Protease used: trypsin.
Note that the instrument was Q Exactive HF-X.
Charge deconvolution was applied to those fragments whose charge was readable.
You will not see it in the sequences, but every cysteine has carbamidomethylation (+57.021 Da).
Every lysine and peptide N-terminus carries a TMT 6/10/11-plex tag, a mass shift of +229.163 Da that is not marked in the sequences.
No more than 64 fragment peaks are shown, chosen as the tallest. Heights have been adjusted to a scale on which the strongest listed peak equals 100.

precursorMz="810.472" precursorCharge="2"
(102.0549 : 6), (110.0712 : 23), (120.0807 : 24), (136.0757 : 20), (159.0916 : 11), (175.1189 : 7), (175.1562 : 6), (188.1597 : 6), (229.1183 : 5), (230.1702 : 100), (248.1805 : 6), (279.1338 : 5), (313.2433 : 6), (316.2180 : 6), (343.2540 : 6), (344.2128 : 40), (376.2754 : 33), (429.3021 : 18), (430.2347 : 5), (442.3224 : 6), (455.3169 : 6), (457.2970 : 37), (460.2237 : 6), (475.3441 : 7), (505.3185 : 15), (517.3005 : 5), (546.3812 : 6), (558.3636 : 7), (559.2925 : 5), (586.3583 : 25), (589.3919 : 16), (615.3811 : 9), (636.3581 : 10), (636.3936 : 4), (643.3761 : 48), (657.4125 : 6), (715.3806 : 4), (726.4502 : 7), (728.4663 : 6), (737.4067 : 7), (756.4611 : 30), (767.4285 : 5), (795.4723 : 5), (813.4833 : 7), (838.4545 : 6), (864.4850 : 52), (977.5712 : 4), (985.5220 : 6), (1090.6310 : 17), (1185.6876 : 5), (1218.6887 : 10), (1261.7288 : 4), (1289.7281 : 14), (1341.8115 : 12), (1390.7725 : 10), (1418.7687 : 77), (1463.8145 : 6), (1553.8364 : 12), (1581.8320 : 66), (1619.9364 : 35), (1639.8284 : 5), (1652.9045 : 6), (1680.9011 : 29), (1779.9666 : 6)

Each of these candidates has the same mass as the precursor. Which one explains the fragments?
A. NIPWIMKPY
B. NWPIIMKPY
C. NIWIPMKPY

The answer is NIWIPMKPY, option C. b and y ions with a match: 6 for A, 5 for B and 10 for C.

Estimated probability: 99%
Peak annotations: 230.1702 is cleaved tag, 864.4850 is y5, 643.3761 is b3, 344.2128 is b1, 457.2970 is b2, 1619.9364 is parent, 756.4611 is b4, 586.3583 is PMK internal, 136.0757 is Imm-Y, 429.3021 is a2, 1341.8115 is b7, 159.0916 is Imm-W, 615.3811 is a3, 316.2180 is a1, 728.4663 is a4, 767.4285 is y4, 279.1338 is y2, 977.5712 is y6, 636.3936 is y3